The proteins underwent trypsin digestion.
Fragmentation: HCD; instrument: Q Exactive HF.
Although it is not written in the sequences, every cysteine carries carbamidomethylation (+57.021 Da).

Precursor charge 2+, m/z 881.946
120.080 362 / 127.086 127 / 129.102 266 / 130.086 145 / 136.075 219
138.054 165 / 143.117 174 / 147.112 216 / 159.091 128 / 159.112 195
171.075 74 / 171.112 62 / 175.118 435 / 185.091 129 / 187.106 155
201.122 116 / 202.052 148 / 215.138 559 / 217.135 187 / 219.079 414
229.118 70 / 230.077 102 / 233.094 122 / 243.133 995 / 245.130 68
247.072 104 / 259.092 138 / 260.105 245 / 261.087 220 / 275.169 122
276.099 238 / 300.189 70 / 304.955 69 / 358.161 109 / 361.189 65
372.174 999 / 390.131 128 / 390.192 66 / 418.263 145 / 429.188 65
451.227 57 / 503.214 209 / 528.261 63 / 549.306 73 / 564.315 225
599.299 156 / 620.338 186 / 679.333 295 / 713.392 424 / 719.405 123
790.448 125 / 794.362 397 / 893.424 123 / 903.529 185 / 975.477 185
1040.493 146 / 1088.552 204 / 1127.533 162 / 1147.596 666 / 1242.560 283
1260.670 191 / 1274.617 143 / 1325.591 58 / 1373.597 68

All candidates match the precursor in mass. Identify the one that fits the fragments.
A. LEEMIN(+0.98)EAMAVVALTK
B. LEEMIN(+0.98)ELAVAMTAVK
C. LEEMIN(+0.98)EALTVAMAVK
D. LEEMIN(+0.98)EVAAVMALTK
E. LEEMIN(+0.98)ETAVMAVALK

LEEMIN(+0.98)ELAVAMTAVK, listed as B.

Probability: 0.98
Fragment matches: y1-H2O at 129.102, y1-NH3 at 130.086, y1 at 147.112, a2 at 215.138, b2 at 243.133, y3-NH3 at 300.189, internal IN(+0.98)E at 358.161, b3 at 372.174, internal EEM at 390.131, y4 at 418.263, b4 at 503.214, y5 at 549.306, y6 at 620.338, y7 at 719.405, y8 at 790.448, y9 at 903.529, y11 at 1147.596, y12 at 1260.670